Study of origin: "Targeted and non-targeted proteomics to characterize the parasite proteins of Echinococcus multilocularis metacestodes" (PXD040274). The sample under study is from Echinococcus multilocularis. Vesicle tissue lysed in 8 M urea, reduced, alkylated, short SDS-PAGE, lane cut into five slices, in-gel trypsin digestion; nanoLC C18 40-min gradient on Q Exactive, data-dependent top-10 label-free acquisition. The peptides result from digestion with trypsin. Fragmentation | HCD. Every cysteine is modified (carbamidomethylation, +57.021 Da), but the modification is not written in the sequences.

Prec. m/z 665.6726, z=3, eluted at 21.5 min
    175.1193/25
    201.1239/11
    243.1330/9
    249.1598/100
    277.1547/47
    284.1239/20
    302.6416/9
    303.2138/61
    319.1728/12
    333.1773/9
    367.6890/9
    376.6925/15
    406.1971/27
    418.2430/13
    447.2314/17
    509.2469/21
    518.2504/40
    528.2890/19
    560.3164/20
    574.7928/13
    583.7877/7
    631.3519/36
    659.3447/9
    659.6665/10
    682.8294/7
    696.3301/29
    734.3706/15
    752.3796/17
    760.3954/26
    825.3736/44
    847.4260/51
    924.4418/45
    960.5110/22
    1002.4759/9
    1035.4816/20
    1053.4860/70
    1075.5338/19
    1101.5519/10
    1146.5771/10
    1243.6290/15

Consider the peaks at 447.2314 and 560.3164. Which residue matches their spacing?
The gap equals 113.0850 and corresponds to leucine or isoleucine (L/I), which has a residue mass of 113.0841.

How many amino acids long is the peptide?
18 amino acid residues.

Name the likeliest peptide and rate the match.
#1 KRQDHSPADLSEALQSGR - 99%

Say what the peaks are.
175.12 (y1) | 319.17 (y3) | 447.23 (y4) | 560.32 (y5) | 631.35 (y6) | 760.40 (y7) | 847.43 (y8) | 960.51 (y9) | 1075.53 (y10) | 1146.58 (y11) | 1243.63 (y12) | 734.37 (y14²⁺) | 528.29 (b4) | 333.18 (b5²⁺) | 752.38 (b6) | 376.69 (b6²⁺) | 518.25 (b9²⁺) | 574.79 (b10²⁺) | 682.83 (b12²⁺) | 367.69 (b6-H2O²⁺) | 509.25 (b9-H2O²⁺) | 659.67 (prec-H2O³⁺) | 201.12 (int LS) | 284.12 (int PAD)

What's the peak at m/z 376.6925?
m/z 376.6925 corresponds to b6²⁺, i.e. the first 6 residues (KRQDHS), charge 2+.

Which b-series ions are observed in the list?
b4, b5, b6, b9, b10 and b12.

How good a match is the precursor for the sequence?
The calculated m/z equals 665.6716; accordingly, the error equals +1.5 ppm.